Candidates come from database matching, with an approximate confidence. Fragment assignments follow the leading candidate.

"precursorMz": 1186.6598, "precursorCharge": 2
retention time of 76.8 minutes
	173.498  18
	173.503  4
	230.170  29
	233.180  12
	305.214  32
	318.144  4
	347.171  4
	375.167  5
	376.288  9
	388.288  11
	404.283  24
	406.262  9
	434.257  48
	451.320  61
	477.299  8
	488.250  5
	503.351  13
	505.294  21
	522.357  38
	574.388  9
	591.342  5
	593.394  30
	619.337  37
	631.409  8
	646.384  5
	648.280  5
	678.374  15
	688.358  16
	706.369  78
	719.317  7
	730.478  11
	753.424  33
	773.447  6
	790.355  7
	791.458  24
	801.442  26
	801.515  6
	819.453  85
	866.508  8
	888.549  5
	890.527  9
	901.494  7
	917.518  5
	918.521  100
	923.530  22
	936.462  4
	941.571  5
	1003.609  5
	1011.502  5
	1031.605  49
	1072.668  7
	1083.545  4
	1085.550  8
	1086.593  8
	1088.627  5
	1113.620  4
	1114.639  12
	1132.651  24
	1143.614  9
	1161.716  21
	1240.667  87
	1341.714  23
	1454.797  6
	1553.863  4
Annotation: 451.320 y1, 522.357 y2, 593.394 y3, 753.424 y4, 866.508 y5, 923.530 y6, 1086.593 y7, 1143.614 y8, 1240.667 y9, 1341.714 y10, 1454.797 y11, 1553.863 y12, 434.257 b1, 505.294 b2, 619.337 b3, 706.369 b4, 819.453 b5, 918.521 b6, 1031.605 b7, 1132.651 b8, 688.358 b4-18, 801.442 b5-18, 901.494 b6-17, 1114.639 b8-18, 406.262 a1, 477.299 a2, 591.342 a3, 678.374 a4, 791.458 a5, 890.527 a6, 1003.609 a7, 318.144 PGY internal, 375.167 PGYG internal, 488.250 PGYGL internal, 648.280 PGYGLC(cam) internal, 305.214 whole tag
Ranked matches:
- (tmtpro)-EANSIVITPGYGLC(cam)AAK(tmtpro) | 99%
PTMs: a TMTpro tag on the N-terminus, carbamidomethylation on C14 and a TMTpro tag on K17 | Monoisotopic mass: 2371.3067 Da | Intensity explained: 79% | Protein match: proton-translocating NAD(P)(+) transhydrogenase (Nnt, A0A8I6A0P0) | Taxon: Rattus norvegicus | Observed mass: 2371.305 Da

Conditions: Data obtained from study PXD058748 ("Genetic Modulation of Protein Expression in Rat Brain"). Biological source: Rattus norvegicus. Sample conditions: material: whole brain. The peptides come from proteins digested with trypsin. Spectra from Orbitrap Fusion, fragmentation method HCD.